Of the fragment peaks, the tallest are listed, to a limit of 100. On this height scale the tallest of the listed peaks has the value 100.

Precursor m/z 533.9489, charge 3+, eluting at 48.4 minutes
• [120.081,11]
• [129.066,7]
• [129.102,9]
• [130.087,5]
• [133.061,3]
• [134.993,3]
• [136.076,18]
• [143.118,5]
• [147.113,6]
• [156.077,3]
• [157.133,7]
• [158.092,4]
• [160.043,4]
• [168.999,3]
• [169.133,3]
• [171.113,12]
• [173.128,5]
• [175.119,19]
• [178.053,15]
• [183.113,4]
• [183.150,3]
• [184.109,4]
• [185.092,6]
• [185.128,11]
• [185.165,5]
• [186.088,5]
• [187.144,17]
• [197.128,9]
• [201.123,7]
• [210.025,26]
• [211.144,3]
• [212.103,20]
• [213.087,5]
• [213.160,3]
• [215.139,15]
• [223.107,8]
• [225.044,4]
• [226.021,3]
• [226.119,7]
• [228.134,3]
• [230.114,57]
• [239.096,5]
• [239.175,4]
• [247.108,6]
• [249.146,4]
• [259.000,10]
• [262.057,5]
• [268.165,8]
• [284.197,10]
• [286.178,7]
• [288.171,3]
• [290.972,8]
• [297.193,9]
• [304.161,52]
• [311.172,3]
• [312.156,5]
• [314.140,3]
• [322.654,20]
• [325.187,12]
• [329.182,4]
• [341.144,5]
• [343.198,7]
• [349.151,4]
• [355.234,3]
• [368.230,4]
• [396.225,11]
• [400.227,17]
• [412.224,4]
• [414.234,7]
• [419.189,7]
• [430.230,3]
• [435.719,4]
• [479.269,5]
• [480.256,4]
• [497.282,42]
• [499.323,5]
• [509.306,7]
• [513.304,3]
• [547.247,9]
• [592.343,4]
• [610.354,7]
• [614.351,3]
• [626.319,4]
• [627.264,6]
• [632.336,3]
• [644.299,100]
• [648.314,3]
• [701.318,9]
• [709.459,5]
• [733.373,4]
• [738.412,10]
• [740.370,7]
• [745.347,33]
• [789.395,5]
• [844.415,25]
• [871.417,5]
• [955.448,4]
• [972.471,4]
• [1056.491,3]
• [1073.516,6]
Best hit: GATLALTQVTPQDER, 99%
PTMs: none; Error: -1.0 ppm; Share of listed intensity explained: 58%; Bond coverage: 13 of 14; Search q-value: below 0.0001; Protein: Cell surface glycoprotein MUC18 (MCAM, P43121); Protein positions: 98-112
Fragment annotation:
129.066 → b2
157.133 → int(LA-CO)
158.092 → y1-NH3
173.128 → int(VT-CO)
175.119 → y1
183.113 → int(VT-H2O)
185.128 → int(LA)
187.144 → int(TL-CO)
197.128 → int(TL-H2O)
201.123 → int(VT)
212.103 → b3-H2O
215.139 → int(TL)
226.119 → int(PQ)
228.134 → int(QV)
230.114 → b3
268.165 → int(ATL-H2O)
286.178 → int(ATL)
304.161 → y2
311.172 → int(TQV-H2O)
314.140 → y5-NH3++
322.654 → y5++
325.187 → b4-H2O
329.182 → int(TQV)
341.144 → int(PQD)
343.198 → b4
396.225 → b5-H2O
414.234 → b5
419.189 → y3
430.230 → int(TQVT)
509.306 → b6-H2O
547.247 → y4
610.354 → b7-H2O
644.299 → y5
738.412 → b8-H2O
745.347 → y6
844.415 → y7
955.448 → y8-NH3
972.471 → y8
1056.491 → y9-NH3
1073.516 → y9

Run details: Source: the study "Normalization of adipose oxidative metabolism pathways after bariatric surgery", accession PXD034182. organism=Homo sapiens. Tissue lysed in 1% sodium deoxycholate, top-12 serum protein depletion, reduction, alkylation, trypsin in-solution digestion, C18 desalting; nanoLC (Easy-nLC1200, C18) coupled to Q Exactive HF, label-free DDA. Conditions of this sample: material: subcutaneous abdominal adipose tissue; clinical group: morbid obesity; time: baseline (at surgery). The protein sample was treated with trypsin for digestion. MS instrument: Q Exactive HF | fragmentation: HCD.